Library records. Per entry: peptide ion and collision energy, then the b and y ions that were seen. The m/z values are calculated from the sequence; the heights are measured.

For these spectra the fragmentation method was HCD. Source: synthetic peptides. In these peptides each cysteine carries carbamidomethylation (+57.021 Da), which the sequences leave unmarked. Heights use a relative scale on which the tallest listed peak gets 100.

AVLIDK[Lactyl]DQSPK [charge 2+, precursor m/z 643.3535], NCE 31
[1214.6627, 1] (y10)
[1115.5942, 37] (y9)
[1002.5102, 45] (y8)
[889.4261, 97] (y7)
[827.4509, 1] (b7)
[774.3992, 20] (y6)
[574.2831, 13] (y5)
[558.3008, 10] (y9^2)
[512.3079, 5] (b5)
[501.7588, 12] (y8^2)
[459.2562, 15] (y4)
[445.2167, 3] (y7^2)
[414.2291, 1] (b7^2)
[397.2809, 1] (b4)
[387.7032, 1] (y6^2)
[356.7156, 5] (b6^2)
[331.1976, 19] (y3)
[284.1969, 57] (b3)
[244.1656, 20] (y2)
[171.1128, 100] (b2)
[147.1128, 11] (y1)

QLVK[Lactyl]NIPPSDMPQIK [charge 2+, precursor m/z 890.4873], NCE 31
[1538.8247, 3] (y13)
[1439.7562, 11] (y12)
[1239.6401, 6] (y11)
[1125.5973, 6] (y10)
[1012.5132, 100] (y9)
[915.4604, 8] (y8)
[818.4077, 5] (y7)
[768.4614, 2] (b6)
[720.3818, 4] (y12^2)
[655.3774, 6] (b5)
[616.3487, 17] (y5)
[525.3031, 1] (b9^2)
[506.7602, 2] (y9^2)
[485.3082, 16] (y4)
[388.2554, 2] (y3)
[341.2183, 11] (b3)
[260.1969, 5] (y2)
[242.1499, 9] (b2)
[147.1128, 9] (y1)

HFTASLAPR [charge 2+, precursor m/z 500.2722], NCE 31
[862.4781, 12] (y8)
[825.4254, 1] (b8)
[728.3726, 1] (b7)
[715.4097, 18] (y7)
[657.3355, 1] (b6)
[614.3621, 4] (y6)
[543.3250, 3] (y5)
[457.2194, 2] (b4)
[431.7427, 1] (y8^2)
[413.2163, 1] (b8^2)
[343.2088, 1] (y3)
[285.1346, 15] (b2)
[272.1717, 100] (y2)
[175.1190, 11] (y1)

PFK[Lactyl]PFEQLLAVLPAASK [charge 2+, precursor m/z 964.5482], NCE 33
[1483.8519, 12] (y14)
[1172.6350, 7] (b9)
[982.6295, 10] (y10)
[946.4669, 11] (b7)
[869.5455, 16] (y9)
[756.4614, 17] (y8)
[685.4243, 10] (y7)
[586.3559, 25] (y6)
[530.2791, 16] (b8^2)
[473.2718, 100] (y5)
[445.2445, 85] (b3)
[305.1819, 21] (y3)
[245.1284, 48] (b2)
[234.1448, 20] (y2)
[147.1128, 19] (y1)

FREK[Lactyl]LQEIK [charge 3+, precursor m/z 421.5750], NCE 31
[1003.5207, 8] (b7)
[959.5408, 1] (y7)
[874.4781, 8] (b6)
[830.4982, 1] (y6)
[746.4196, 28] (b5)
[633.3355, 100] (b4)
[630.3821, 31] (y5)
[558.3246, 22] (y8^2)
[517.2980, 55] (y4)
[480.2740, 3] (y7^2)
[437.7427, 3] (b6^2)
[433.2194, 21] (b3)
[389.2395, 21] (y3)
[373.7134, 4] (b5^2)
[317.1714, 37] (b4^2)
[315.6947, 7] (y5^2)
[304.1768, 27] (b2)
[260.1969, 47] (y2)
[259.1526, 7] (y4^2)
[152.5920, 1] (b2^2)
[147.1128, 71] (y1)

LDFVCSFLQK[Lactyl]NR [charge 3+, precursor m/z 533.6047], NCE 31
[1110.5288, 1] (b9)
[964.5211, 21] (y7)
[877.4890, 12] (y6)
[730.4206, 53] (y5)
[722.3178, 3] (b6)
[655.8261, 2] (b10^2)
[635.2858, 6] (b5)
[617.3365, 100] (y4)
[489.2780, 74] (y3)
[482.7642, 1] (y7^2)
[475.2551, 27] (b4)
[376.1867, 17] (b3)
[365.7140, 9] (y5^2)
[289.1619, 29] (y2)
[245.1426, 5] (y3^2)
[229.1183, 22] (b2)
[175.1190, 44] (y1)

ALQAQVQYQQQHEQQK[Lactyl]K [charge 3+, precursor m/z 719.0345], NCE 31
[1643.8136, 5] (y12)
[1544.7452, 8] (y11)
[1416.6866, 12] (y10)
[1253.6233, 16] (y9)
[1125.5647, 13] (y8)
[1042.5297, 8] (y16^2)
[997.5061, 12] (y7)
[985.9875, 13] (y15^2)
[921.9583, 100] (y14^2)
[904.9374, 23] (b15^2)
[886.4398, 38] (y13^2)
[869.4476, 63] (y6)
[822.4105, 76] (y12^2)
[772.8762, 56] (y11^2)
[732.3887, 33] (y5)
[708.8469, 33] (y10^2)
[627.3153, 23] (y9^2)
[611.3511, 7] (b6)
[603.3461, 23] (y4)
[512.2827, 10] (b5)
[499.2567, 2] (y7^2)
[475.2875, 6] (y3)
[384.2242, 42] (b4)
[347.2289, 49] (y2)
[313.1870, 81] (b3)
[185.1284, 91] (b2)
[147.1128, 40] (y1)

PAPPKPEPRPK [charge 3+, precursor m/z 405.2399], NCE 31
[948.5625, 8] (y8)
[851.5098, 1] (y7)
[723.4148, 31] (y6)
[626.3621, 2] (y5)
[558.8298, 15] (y10^2)
[523.3113, 100] (y9^2)
[497.3195, 24] (y4)
[491.2976, 1] (b5)
[474.7849, 16] (y8^2)
[426.2585, 5] (y7^2)
[400.2667, 1] (y3)
[363.2027, 6] (b4)
[362.2110, 13] (y6^2)
[359.2001, 2] (b7^2)
[266.1499, 5] (b3)
[249.1634, 5] (y4^2)
[246.1525, 1] (b5^2)
[244.1656, 9] (y2)
[169.0972, 34] (b2)
[147.1128, 7] (y1)

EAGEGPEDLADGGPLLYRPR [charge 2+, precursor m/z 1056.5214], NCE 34
[1327.7480, 7] (y12)
[1143.6270, 4] (y10)
[1084.4429, 7] (b11)
[1028.6000, 100] (y9)
[992.0002, 13] (y19^2)
[971.5785, 8] (y8)
[956.4816, 9] (y18^2)
[898.3788, 4] (b9)
[863.4496, 30] (y16^2)
[834.9388, 7] (y15^2)
[721.8912, 12] (y13^2)
[704.4202, 4] (y5)
[664.3777, 66] (y12^2)
[607.8356, 4] (y11^2)
[591.3362, 5] (y4)
[572.3171, 5] (y10^2)
[272.1717, 24] (y2)
[258.1085, 5] (b3)
[175.1190, 12] (y1)

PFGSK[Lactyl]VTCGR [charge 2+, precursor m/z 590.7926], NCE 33
[936.4567, 95] (y8)
[688.3665, 13] (b6)
[589.2980, 15] (b5)
[389.1819, 26] (b4)
[302.1499, 44] (b3)
[245.1284, 81] (b2)
[232.1404, 20] (y2)
[175.1190, 100] (y1)

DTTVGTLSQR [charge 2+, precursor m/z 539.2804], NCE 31
[861.4789, 13] (y8)
[760.4312, 34] (y7)
[661.3628, 100] (y6)
[604.3413, 11] (y5)
[481.7669, 3] (y9^2)
[474.2195, 4] (b5)
[390.2096, 18] (y3)
[318.1296, 28] (b3)
[303.1775, 5] (y2)
[217.0819, 29] (b2)
[175.1190, 78] (y1)

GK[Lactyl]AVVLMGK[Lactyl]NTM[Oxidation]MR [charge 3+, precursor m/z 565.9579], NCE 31
[1169.5476, 3] (y9)
[1056.4635, 32] (y8)
[1028.5809, 1] (b9)
[925.4230, 93] (y7)
[868.4016, 21] (y6)
[828.4648, 1] (b8)
[771.4433, 12] (b7)
[695.8571, 6] (b12^2)
[684.3458, 7] (y11^2)
[668.2855, 97] (y5)
[640.4028, 36] (b6)
[585.2774, 8] (y9^2)
[554.2425, 19] (y4)
[527.3188, 64] (b5)
[463.2151, 20] (y7^2)
[453.1948, 27] (y3)
[434.7044, 16] (y6^2)
[428.2504, 69] (b4)
[334.6464, 8] (y5^2)
[329.1819, 100] (b3)
[320.7050, 4] (b6^2)
[306.1594, 28] (y2)
[277.6249, 2] (y4^2)
[258.1448, 95] (b2)
[227.1011, 8] (y3^2)
[175.1190, 69] (y1)

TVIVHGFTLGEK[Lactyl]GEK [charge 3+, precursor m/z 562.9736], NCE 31
[1373.7059, 1] (y12)
[1274.6376, 7] (y11)
[1154.6205, 2] (b11)
[1137.5786, 34] (y10)
[1080.5571, 12] (y9)
[968.5564, 1] (b9)
[933.4888, 13] (y8)
[855.4723, 9] (b8)
[832.4411, 24] (y7)
[793.4329, 12] (y14^2)
[754.4246, 4] (b7)
[743.8986, 44] (y13^2)
[719.3570, 74] (y6)
[687.3566, 16] (y12^2)
[677.8719, 1] (b12^2)
[662.3356, 11] (y5)
[637.8224, 100] (y11^2)
[607.3562, 8] (b6)
[577.8138, 1] (b11^2)
[569.2930, 1] (y10^2)
[550.3348, 8] (b5)
[533.2930, 22] (y4)
[428.2398, 4] (b8^2)
[416.7242, 6] (y7^2)
[413.2758, 2] (b4)
[377.7159, 1] (b7^2)
[360.1821, 2] (y6^2)
[333.1768, 23] (y3)
[314.2074, 8] (b3)
[304.1818, 4] (b6^2)
[276.1554, 5] (y2)
[275.6710, 1] (b5^2)
[267.1501, 3] (y4^2)
[201.1234, 60] (b2)
[167.0921, 2] (y3^2)
[147.1128, 21] (y1)

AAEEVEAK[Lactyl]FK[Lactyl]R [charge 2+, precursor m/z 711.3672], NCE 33
[1150.6102, 14] (y8)
[1021.5677, 40] (y7)
[922.4993, 100] (y6)
[793.4567, 77] (y5)
[722.4196, 36] (y4)
[640.3301, 8] (y9^2)
[629.2777, 5] (b6)
[522.3035, 51] (y3)
[500.2351, 12] (b5)
[401.1667, 33] (b4)
[375.2350, 32] (y2)
[272.1241, 46] (b3)
[175.1190, 64] (y1)
[143.0815, 77] (b2)